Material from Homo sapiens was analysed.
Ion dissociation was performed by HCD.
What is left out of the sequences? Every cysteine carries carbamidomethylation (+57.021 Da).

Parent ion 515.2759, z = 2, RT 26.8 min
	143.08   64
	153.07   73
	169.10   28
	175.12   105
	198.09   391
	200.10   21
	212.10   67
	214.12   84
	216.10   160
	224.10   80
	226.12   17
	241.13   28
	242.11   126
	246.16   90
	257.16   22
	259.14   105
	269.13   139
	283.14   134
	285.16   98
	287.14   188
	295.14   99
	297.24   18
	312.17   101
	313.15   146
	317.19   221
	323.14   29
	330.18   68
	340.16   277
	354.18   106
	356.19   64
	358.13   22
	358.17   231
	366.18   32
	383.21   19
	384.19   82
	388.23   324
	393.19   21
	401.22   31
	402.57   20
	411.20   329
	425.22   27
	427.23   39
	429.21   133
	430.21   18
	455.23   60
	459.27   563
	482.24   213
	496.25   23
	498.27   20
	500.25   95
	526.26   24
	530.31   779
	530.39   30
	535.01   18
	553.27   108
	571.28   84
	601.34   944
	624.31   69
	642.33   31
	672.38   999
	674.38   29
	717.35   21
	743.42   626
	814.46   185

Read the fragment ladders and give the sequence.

With a charge of 2+, the precursor at m/z 515.2759 amounts to 1028.537 Da as a neutral molecule.

Reading from the C-terminal end, the y series starts at water plus a proton (19.018):
y1 175.12: +156.10 = R
y2 246.16: +71.04 = A
y3 317.19: +71.03 = A
y4 388.23: +71.04 = A
y5 459.27: +71.04 = A
y6 530.31: +71.04 = A
y7 601.34: +71.03 = A
y8 672.38: +71.04 = A
y9 743.42: +71.04 = A
y10 814.46: +71.04 = A
From the final y ion to the full peptide (MH+): 215.08 = perhaps N + T, or Q + S (order unknown)

b series, reading in from the N-terminus, initial value a proton (1.007):
b? 216.10: +215.09 = perhaps N + T, or Q + S (order unknown)
b? 287.14: +71.04 = A
b? 358.17: +71.03 = A
b? 429.21: +71.04 = A
b? 500.25: +71.04 = A
b? 571.28: +71.03 = A
b? 642.33: +71.05 = A

Putting the steps together: <215.09>AAAAAAAAAR. This is not a full sequence.

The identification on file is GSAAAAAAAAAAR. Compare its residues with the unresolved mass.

The gap of 215.09 is GSA, calculated 215.091.
Its calculated mass is 1028.536 Da, and the precursor gives 1028.537.

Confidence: very high
Annotation: 143.08 [int AA] | 175.12 [y1] | 198.09 [b3-H2O] | 214.12 [int AAA] | 216.10 [b3] | 246.16 [y2] | 259.14 [a4] | 269.13 [b4-H2O] | 285.16 [int AAAA] | 287.14 [b4] | 317.19 [y3] | 330.18 [a5] | 340.16 [b5-H2O] | 358.17 [b5] | 388.23 [y4] | 401.22 [a6] | 411.20 [b6-H2O] | 429.21 [b6] | 459.27 [y5] | 482.24 [b7-H2O] | 500.25 [b7] | 530.31 [y6] | 553.27 [b8-H2O] | 571.28 [b8] | 601.34 [y7] | 624.31 [b9-H2O] | 642.33 [b9] | 672.38 [y8] | 743.42 [y9] | 814.46 [y10]